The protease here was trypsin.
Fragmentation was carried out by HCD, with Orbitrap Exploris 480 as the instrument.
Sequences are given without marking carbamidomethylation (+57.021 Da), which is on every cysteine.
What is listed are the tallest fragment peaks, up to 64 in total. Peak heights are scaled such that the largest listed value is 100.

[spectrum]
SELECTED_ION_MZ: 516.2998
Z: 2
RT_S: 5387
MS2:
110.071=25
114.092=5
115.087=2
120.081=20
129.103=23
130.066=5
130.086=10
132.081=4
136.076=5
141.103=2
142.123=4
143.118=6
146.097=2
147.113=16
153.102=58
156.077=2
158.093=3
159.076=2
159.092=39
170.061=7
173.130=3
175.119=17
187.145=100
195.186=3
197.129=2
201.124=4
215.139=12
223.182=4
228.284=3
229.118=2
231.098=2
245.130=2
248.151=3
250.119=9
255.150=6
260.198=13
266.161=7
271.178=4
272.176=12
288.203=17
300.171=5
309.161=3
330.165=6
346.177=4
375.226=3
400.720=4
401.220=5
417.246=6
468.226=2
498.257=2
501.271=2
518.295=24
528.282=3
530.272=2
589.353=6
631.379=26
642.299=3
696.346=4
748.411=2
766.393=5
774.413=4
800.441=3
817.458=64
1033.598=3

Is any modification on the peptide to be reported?
No modifications to list.

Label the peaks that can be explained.
175.119 y1; 288.203 y2; 417.246 y3; 518.295 y4; 631.379 y5; 817.458 y6; 215.139 b2; 401.220 b3; 158.093 y1-NH3; 271.178 y2-NH3; 501.271 y4-NH3; 400.720 y6-NH3++; 197.129 b2-H2O; 187.145 a2; 231.098 int TE; 272.176 int IW-CO; 300.171 int IW; 159.092 immonium W

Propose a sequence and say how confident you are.
  TIWLTEIR 99%

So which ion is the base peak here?
Peak at m/z 187.145, assigned a2: the first 2 residues (TI), charge 1+, minus CO.